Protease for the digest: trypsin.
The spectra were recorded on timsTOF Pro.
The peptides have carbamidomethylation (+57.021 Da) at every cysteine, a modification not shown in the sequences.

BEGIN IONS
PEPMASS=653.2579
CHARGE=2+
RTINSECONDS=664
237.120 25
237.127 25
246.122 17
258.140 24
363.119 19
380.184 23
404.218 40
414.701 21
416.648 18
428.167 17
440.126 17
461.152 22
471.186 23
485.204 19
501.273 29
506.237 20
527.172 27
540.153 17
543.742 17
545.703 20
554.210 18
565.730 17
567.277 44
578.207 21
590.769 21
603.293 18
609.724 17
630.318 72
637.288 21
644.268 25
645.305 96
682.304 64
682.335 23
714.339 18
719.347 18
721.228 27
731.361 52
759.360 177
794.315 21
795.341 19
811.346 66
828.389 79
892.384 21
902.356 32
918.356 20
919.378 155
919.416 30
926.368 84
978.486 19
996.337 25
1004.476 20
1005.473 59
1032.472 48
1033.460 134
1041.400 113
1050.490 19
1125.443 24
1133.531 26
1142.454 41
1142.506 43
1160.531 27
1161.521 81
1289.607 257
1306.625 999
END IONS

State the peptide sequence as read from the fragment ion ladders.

The neutral mass of the precursor (m/z 653.2579, 2+) is 1304.501 Da.

y series | from C-terminus | start H2O + H+ (19.018):
y? 404.218: +385.200 = a stretch that the mass alone does not identify
y? 567.277: +163.059 = Y
y? 682.304: +115.027 = D
y? 811.346: +129.042 = E
y? 926.368: +115.022 = D
y? 1041.400: +115.032 = D
y? 1142.454: +101.054 = T
Step from the final y ion to the whole peptide (MH+): 163.05 = Y

What the steps support is YTDDEDY[385.200 Da]; they leave the rest open.

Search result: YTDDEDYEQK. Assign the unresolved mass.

- EQK: calculated 385.196, observed 385.200
Whole peptide: calculated 1304.504 Da, measured 1304.501.

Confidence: confident, 99%
Assigned peaks:
| m/z | ion |
|---|---|
| 1041.400 | y8 |
| 926.368 | y7 |
| 811.346 | y6 |
| 682.304 | y5 |
| 567.277 | y4 |
| 1142.454 | y9 |
| 404.218 | y3 |
| 721.228 | b6-H2O |
| 237.120 | a2 |
| 794.315 | y6-NH3 |
Probable co-eluting peptide: RASSVEECIQK [z=2] - b6 630.318, b7 759.360, b9 1032.472, b10 1160.531